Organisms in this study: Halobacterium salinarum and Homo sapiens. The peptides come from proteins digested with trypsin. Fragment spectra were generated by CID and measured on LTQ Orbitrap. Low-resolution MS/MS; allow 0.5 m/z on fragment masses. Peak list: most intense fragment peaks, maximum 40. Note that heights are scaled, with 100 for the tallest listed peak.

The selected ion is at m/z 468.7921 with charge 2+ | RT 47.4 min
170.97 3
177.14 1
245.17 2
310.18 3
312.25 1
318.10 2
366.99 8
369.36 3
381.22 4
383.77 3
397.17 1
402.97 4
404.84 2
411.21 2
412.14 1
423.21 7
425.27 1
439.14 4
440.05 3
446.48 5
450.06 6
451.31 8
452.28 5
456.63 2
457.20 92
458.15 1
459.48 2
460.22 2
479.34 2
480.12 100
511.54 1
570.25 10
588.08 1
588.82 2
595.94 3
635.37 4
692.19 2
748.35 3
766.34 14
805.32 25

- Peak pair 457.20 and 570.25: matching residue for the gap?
  The distance between the peaks is 113.05, which fits the residue mass of leucine or isoleucine (L/I), 113.08.

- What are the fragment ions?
  b2	170.97
b4	366.99
y4-H2O	439.14
y4	457.20
y4 iso1	458.15
b5	480.12
y5	570.25
y7-H2O	748.35
y7	766.34
b8	805.32

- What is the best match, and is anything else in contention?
  AVPVIPDIL
Match confidence: almost certain, 99%
Close rivals: n/a

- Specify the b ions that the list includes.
  b2, b4, b5 and b8.

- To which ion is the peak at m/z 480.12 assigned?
  Ion b5 is the peak at m/z 480.12: the first 5 residues (AVPVI), charge 1+.

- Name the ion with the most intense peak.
  The identity of the m/z 480.12 peak is b5: the first 5 residues (AVPVI), charge 1+.

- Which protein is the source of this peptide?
  Glutamate dehydrogenase B (gdhB, P0DMG4, Halobacterium salinarum), residues 345 to 353.